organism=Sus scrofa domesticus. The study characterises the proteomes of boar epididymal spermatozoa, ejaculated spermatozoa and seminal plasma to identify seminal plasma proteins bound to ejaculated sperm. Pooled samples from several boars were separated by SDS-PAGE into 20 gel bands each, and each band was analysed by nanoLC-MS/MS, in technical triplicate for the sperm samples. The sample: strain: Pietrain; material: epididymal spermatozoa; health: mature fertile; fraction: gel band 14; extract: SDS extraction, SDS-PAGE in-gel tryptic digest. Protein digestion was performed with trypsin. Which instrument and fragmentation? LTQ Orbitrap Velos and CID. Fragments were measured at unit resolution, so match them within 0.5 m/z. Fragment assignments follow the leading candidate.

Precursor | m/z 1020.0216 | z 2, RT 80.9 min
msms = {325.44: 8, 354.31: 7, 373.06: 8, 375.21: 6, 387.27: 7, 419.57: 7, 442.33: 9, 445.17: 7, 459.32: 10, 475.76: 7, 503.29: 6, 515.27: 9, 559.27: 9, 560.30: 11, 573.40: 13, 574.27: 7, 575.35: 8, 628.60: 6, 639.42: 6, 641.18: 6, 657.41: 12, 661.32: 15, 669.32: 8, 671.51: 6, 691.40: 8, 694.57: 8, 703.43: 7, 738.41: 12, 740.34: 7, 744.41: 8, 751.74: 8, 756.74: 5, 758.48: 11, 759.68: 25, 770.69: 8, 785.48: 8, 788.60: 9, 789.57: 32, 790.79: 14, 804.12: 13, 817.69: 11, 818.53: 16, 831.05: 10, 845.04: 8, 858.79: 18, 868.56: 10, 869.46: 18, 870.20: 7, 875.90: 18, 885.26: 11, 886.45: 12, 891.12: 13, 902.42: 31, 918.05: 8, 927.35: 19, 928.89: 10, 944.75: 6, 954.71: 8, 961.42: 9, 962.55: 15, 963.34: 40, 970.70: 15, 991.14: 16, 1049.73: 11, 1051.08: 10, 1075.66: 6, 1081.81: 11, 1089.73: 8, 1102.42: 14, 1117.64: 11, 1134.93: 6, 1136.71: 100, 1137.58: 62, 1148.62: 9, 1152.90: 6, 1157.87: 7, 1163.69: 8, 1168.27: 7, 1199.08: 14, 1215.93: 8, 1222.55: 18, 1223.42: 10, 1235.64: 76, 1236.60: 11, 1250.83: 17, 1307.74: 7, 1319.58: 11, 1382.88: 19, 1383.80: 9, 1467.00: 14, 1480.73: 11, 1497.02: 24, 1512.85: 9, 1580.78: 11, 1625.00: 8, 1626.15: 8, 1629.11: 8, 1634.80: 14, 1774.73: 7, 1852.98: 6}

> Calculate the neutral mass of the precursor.
The value is 2038.029 Da, the product of (m/z − 1.00728) and 2.

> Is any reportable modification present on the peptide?
No reportable modification.

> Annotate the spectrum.
y(4) at 459.32; y(7) +SKD at 789.57; y(8) +I at 902.42; y(9) +F at 1049.73; y(10) +S at 1136.71; y(11) +V at 1235.64; y(12) +F at 1382.88; y(13) +N at 1497.02; y(14) +Q at 1625.00; y(16) +DI at 1852.98; y(16)(2+) at 927.35; b(6) at 657.41; b(11) at 1250.83; b(14) +SKD at 1580.78; y(4)-NH3 at 442.33; y(16)-H2O(2+) at 918.05; b(6)-H2O at 639.42; b(8)-NH3 at 886.45; b(12)-H2O at 1319.58; b(15)-NH3 at 1634.80; a(4) at 387.27; a(5) at 515.27; y(17)(2+) or a(9) at 962.55; y(11) iso1 at 1236.60; y(12) iso1 at 1383.80; y(14) iso1 at 1626.15

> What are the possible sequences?
DADIQNFVSFISKDAIQK (confidence 99%)

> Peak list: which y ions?
y4, y7, y8, y9, y10, y11, y12, y13, y14 and y16.

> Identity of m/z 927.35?
m/z 927.35 is labelled y(16)(2+), which refers to the last 16 residues (DIQNFVSFISKDAIQK), charge 2+.

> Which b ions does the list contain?
b6, b11 and b14.

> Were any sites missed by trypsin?
1 left uncut: after K13.